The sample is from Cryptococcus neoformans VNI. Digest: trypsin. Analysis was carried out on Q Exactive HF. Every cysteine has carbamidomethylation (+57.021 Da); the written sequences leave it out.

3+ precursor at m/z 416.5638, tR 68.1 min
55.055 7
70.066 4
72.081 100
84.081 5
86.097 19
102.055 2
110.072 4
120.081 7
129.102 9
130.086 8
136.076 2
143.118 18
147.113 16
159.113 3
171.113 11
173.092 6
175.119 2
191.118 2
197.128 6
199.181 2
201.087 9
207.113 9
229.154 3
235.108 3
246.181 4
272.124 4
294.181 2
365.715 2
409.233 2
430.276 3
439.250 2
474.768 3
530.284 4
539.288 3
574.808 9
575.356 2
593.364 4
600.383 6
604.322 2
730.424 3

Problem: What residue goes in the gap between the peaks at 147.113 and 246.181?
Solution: Observed 99.068, residue mass 99.068, matched to valine (V).

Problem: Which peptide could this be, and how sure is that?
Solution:
- VAEAFHSFLVK, probability 99%

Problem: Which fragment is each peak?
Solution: imm V 72.081, imm K-NH3 84.081, imm L/I 86.097, imm E 102.055, imm H 110.072, imm F 120.081, y1-H2O 129.102, y1-NH3 130.086, a2 143.118, y1 147.113, b2 171.113, int AE-CO 173.092, int AE 201.087, int SF-CO 207.113, y2-NH3 229.154, int SF 235.108, y2 246.181, int AEA 272.124, y6^2 365.715, y7^2 439.250, y8^2 474.768, y9-H2O^2 530.284, y9^2 539.288, y10^2 574.808, y5-H2O 575.356, y5 593.364, y6 730.424

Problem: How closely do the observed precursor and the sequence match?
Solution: Theory gives m/z 416.5643; the error is then -1.2 ppm.

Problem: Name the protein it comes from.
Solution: Amino oxidase (CNAG_01627, J9VTQ9), residues 365 to 375.

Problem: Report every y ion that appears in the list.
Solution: y1, y2, y5, y6, y7, y8, y9 and y10.